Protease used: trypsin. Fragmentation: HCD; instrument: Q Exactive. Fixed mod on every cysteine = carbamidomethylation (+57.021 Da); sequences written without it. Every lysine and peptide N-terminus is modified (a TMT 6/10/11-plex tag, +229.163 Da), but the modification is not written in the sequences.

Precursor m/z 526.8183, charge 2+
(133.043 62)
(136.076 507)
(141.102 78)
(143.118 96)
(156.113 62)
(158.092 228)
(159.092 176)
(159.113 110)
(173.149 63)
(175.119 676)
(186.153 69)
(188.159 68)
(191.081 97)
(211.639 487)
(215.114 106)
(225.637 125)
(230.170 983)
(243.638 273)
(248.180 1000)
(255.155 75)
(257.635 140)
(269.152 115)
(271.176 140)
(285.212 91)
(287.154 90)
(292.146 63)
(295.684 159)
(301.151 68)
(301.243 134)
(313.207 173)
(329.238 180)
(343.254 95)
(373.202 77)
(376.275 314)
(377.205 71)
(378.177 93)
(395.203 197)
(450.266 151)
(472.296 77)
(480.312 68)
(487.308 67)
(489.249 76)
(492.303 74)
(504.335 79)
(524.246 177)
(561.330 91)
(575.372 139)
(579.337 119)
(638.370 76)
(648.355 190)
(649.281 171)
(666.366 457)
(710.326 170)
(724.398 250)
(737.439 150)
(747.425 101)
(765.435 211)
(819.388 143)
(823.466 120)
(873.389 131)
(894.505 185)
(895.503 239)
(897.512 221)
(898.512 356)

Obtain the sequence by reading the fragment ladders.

Precursor (2+) at m/z 526.8183: neutral mass 1051.622 Da.

y ladder, read from the C-terminal end, beginning with water plus a proton (19.018):
y1 175.119: +156.101 = R
y? 561.330: +386.211 = a stretch of undetermined residues
y? 724.398: +163.068 = Y
Beyond the last y ion, up to the whole peptide (MH+): 328.23 = V with the terminal +229.16

The b-ion series, read from the N-terminus, with a start of 1.007 (one proton):
b1 329.238: +328.231 = V with the terminal +229.16
b2 492.303: +163.065 = Y
b3 579.337: +87.034 = S
b4 666.366: +87.029 = S
b5 765.435: +99.069 = V
MH+ minus water minus the last b ion: 269.18 = a gap (could be L/I + R, in either order)

b 765.435 plus y 175.119 differs from the neutral mass plus two protons by 113.08 = L/I

It matches VYSSVLR, which is 1051.623 Da by calculation. Telling L from I takes more than these masses.

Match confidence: 99%
Annotated peaks: 136.076 imm Y, 158.092 y1-NH3, 175.119 y1, 230.170 whole tag, 271.176 y2-NH3, 301.243 a1, 329.238 b1, 492.303 b2, 561.330 y5, 579.337 b3, 638.370 a4, 648.355 b4-H2O, 666.366 b4, 724.398 y6, 737.439 a5, 747.425 b5-H2O, 765.435 b5